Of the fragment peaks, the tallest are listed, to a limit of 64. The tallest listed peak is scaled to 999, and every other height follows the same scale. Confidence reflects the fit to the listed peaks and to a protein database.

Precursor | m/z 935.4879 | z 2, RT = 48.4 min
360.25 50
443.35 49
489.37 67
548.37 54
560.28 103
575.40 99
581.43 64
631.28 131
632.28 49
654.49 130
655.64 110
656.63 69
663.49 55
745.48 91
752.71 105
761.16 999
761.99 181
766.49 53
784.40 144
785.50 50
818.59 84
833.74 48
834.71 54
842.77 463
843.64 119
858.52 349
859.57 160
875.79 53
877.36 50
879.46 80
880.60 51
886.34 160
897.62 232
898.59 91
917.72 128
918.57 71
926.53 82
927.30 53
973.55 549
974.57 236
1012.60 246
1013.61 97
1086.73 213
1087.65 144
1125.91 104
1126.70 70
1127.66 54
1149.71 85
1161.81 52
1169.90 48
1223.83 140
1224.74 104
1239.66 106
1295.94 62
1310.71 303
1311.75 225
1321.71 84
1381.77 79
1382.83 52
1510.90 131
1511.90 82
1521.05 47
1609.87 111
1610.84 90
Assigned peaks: 360.25 -> y(3) +VNK | 489.37 -> y(4) +E | 631.28 -> y(6) +AA | 858.52 -> y(8) +NI | 973.55 -> y(9) +N[Deamidated] | 1086.73 -> y(10) +I | 1223.83 -> y(11) +H | 1310.71 -> y(12) +S | 761.16 -> y(14)++ +PI | 842.77 -> y(15)++ +Y | 886.34 -> y(16)++ +S | 784.40 -> b(7) | 897.62 -> b(8) +I | 1012.60 -> b(9) +N[Deamidated] | 1239.66 -> b(11) +NI | 1381.77 -> b(13) +AA | 1510.90 -> b(14) +E | 1609.87 -> b(15) +V | 766.49 -> b(7)-H2O | 879.46 -> b(8)-H2O | 560.28 -> y(5) or b(5) | 926.53 -> p-H2O++ | 632.28 -> y(6) iso1 | 785.50 -> b(7) iso1 | 859.57 -> y(8) iso1 | 880.60 -> b(8)-H2O iso1 | 898.59 -> b(8) iso1 | 974.57 -> y(9) iso1 | 1013.61 -> b(9) iso1 | 1087.65 -> y(10) iso1 | 1224.74 -> y(11) iso1 | 1311.75 -> y(12) iso1 | 1382.83 -> b(13) iso1 | 1511.90 -> b(14) iso1 | 1610.84 -> b(15) iso1
Hits:
- VSYPISHIN[Deamidated]NIAAEVNK - 95%
PTMs: deamidation on N9
Precursor error: -1.1 ppm
Bonds covered: 12 of 16
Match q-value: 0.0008
Species: Butyrivibrio fibrisolvens
Observed mass: 1868.961 Da

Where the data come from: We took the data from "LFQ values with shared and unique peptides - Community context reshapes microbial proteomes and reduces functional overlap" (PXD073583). Proteins were cut into peptides with trypsin. Tandem mass spectra were obtained by CID. Low-resolution MS/MS; allow 0.5 m/z on fragment masses.